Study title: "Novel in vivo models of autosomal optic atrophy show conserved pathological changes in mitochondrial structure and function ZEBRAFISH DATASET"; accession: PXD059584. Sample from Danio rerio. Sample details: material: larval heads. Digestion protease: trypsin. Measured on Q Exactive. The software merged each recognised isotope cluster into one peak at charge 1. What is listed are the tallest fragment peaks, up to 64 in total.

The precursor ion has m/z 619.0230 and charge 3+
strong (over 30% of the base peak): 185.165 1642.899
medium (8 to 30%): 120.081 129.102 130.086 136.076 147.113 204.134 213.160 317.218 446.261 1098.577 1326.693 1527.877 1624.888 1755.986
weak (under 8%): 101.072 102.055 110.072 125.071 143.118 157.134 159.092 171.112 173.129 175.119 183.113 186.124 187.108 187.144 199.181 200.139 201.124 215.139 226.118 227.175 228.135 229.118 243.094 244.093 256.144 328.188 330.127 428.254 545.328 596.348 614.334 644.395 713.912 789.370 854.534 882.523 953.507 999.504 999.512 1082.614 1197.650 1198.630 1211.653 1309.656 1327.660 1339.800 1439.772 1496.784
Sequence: VIDTSLSREPLVVELGK (prob. 99%)
Chemical formula: C82H143N21O27
Error: +0.5 ppm
Backbone bonds with an ion: 13 of 16
Protein: peptidylprolyl isomerase (fkbp11, Q7ZZA3)
Protein positions: 67-83
Species: Danio rerio
Precursor neutral mass: 1854.047 Da
Ions assigned: imm(E) = 102.055 | y_1-H2O = 129.102 | y_1-NH3 = 130.086 | int LG-CO = 143.118 | y_1 = 147.113 | int LG = 171.112 | int SL-CO = 173.129 | int SL-H2O = 183.113 | a_2 = 185.165 | y_2-H2O = 186.124 | y_2-NH3 = 187.108 | int SL = 201.124 | y_2 = 204.134 | b_2 = 213.160 | int ID = 229.118 | y_3 = 317.218 | b_3 = 328.188 | y_4-H2O = 428.254 | y_4 = 446.261 | y_5 = 545.328 | y_6 = 644.395 | y_13(2+) = 713.912 | y_8 = 854.534 | b_10 = 1098.577 | b_11 = 1211.653 | y_12 = 1339.800 | y_14 = 1527.877 | y_15-H2O = 1624.888 | y_15 = 1642.899 | y_16 = 1755.986